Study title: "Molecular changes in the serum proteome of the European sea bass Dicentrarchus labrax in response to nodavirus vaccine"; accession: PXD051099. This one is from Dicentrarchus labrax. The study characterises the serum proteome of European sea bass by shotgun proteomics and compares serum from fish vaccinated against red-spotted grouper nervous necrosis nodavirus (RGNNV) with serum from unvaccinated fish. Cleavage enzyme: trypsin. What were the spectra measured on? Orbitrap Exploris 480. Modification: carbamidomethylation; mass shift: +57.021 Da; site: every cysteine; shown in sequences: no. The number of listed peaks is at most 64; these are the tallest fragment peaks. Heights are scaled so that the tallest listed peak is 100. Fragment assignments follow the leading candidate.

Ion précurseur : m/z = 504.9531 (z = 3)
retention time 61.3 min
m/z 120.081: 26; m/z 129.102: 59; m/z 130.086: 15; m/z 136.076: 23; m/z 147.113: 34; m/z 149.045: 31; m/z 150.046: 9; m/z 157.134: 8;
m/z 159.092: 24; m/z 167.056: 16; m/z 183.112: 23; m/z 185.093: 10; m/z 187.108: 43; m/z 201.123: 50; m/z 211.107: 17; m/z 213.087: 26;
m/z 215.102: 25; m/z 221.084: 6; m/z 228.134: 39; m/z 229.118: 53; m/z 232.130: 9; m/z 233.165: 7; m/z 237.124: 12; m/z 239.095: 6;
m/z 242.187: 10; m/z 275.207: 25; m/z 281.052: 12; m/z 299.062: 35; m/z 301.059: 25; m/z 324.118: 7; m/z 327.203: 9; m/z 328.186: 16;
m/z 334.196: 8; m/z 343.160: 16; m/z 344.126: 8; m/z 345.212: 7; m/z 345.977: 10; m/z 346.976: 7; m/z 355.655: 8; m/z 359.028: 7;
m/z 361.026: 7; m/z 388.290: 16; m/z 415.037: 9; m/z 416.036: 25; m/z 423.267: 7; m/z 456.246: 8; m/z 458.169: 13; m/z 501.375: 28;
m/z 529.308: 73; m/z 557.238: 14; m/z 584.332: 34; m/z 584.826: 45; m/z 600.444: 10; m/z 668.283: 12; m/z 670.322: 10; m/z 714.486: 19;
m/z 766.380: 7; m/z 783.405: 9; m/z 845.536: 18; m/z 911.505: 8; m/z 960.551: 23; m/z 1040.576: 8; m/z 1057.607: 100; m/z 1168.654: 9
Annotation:
  147.113 y1
  275.207 y2
  388.290 y3
  501.375 y4
  600.444 y5
  714.486 y6
  845.536 y7
  423.267 y7 2+
  960.551 y8
  1057.607 y9
  529.308 y9 2+
  229.118 b2
  328.186 b3
  456.246 b4
  129.102 y1-H2O
  130.086 y1-NH3
  1040.576 y9-NH3
  584.332 y10-H2O 2+
  584.826 y10-NH3 2+
  211.107 b2-H2O
  201.123 a2
  185.093 PD-CO internal
  187.108 DV-CO internal
  213.087 PD internal
  215.102 DV internal
  228.134 VQ internal
  242.187 LK internal
  327.203 NVL internal
  343.160 DVQ internal
  344.126 PDM internal
  458.169 PDMN internal
  557.238 PDMNV internal
  670.322 PDMNVL internal
Sequence: LDVQPDMNVLLKK
Certainty: high
Modified residues: none; Elemental formula: C67H117N17O20S; Calculated mass: 1511.8382 Da; Matched intensity: 68%; Cleavages seen: 11 of 12; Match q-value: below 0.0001; Taxon: Dicentrarchus labrax; Precursor neutral mass: 1511.837 Da; Stretches of unproven order: L1-D2